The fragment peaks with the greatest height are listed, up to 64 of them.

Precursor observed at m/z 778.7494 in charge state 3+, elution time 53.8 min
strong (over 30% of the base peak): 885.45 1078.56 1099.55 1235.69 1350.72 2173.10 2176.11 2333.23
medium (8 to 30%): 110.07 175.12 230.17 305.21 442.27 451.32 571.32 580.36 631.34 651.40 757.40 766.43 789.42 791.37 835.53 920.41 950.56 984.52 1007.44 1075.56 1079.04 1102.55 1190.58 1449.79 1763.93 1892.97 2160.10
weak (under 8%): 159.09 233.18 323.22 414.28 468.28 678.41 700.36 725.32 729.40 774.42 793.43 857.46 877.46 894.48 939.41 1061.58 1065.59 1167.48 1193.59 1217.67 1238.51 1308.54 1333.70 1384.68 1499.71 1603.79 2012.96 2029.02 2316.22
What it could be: {"(+304.21)-HEWQVN(+0.98)GLDDIK(+304.21)DR": "99%"}
Modifications: a TMTpro tag on the N-terminus, deamidation on N6 and a TMTpro tag on K12
Elemental formula: C90[13C]14H162N24[15N]4O32
Error: +0.1 ppm
Backbone bonds with an ion: 10 of 13
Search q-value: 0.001
Peak labels:
110.07,imm H
159.09,imm W
175.12,y1
305.21,cleaved tag
414.28,a1
442.27,b1
571.32,b2
729.40,a3
757.40,b3
789.42,y11²⁺
835.53,y4
857.46,a4
885.45,b4
950.56,y5
984.52,b5
1065.59,y6
1099.55,b6
1217.67,y8-H2O
1235.69,y8
1333.70,y9-NH3
1350.72,y9
1384.68,b9
1449.79,y10
1499.71,b10
1763.93,y12
1892.97,y13

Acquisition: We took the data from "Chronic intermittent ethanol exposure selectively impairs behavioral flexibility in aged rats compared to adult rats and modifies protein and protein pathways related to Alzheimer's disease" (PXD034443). Material from Rattus norvegicus was analysed. The sample: material: hippocampus; time: aged (70 weeks old at start); tmt mix: ethanol gavage and water gavage rats; fraction: 18. Proteins were cut into peptides with trypsin. Instrument: Q Exactive HF.